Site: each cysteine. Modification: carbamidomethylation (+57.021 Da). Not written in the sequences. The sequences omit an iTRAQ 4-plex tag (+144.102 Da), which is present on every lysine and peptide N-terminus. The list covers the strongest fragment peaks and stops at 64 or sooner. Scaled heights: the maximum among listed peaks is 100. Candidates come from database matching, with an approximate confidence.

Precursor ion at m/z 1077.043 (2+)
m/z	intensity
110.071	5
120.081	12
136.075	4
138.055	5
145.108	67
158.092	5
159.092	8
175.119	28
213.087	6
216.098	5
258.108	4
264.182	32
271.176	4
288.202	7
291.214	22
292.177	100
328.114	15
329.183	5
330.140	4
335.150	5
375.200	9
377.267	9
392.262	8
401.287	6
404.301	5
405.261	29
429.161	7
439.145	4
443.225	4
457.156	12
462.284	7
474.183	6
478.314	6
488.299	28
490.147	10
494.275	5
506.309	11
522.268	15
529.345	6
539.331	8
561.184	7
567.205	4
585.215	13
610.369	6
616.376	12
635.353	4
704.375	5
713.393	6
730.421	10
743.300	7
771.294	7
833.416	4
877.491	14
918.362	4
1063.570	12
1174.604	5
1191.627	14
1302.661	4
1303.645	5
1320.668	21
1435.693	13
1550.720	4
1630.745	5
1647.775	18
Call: FITPDDEQWFNSQLIR
Confidence: firm
Chemical formula: C96[13C]3H145N24[15N]O29
Calculated mass: 2152.0711 Da
Explained intensity: 79%
Bond coverage: 15 of 15
Species: Mus musculus
Observed mass: 2152.071 Da
Order taken from the database: none
Annotated peaks: b1 = 292.177; intact tag = 145.108; a1 = 264.182; b2 = 405.261; y1 = 175.119; b3-H2O = 488.299; y10 = 1320.668; y13 = 1647.775; internal-PDD = 328.114; y9 = 1191.627; y7 = 877.491; y11 = 1435.693; internal-PDDEQ = 585.215; y5 = 616.376; imm F = 120.081; internal-PDDE = 457.156; y8 = 1063.570; b3 = 506.309; y6 = 730.421; a2 = 377.267; imm W = 159.092; internal-TPDD = 429.161; internal-PDDEQW = 771.294; y2 = 288.202; a3 = 478.314; y6-NH3 = 713.393; y4 = 529.345; y3 = 401.287; internal-PD = 213.087; internal-SQ = 216.098; y1-NH3 = 158.092; internal-SQL = 329.183; y10-NH3 = 1303.645; y13-NH3 = 1630.745; y9-NH3 = 1174.604; internal-NSQ = 330.140; y2-NH3 = 271.176; y12 = 1550.720; y10-H2O = 1302.661; internal-NSQL = 443.225; internal-EQ = 258.108; b6 = 833.416

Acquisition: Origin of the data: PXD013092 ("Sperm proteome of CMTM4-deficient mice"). The specimen is from Mus musculus. The sample: material: sperm; itraq mix: Cmtm4 knockout and wild type. Digested with trypsin. Source instrument: Q Exactive.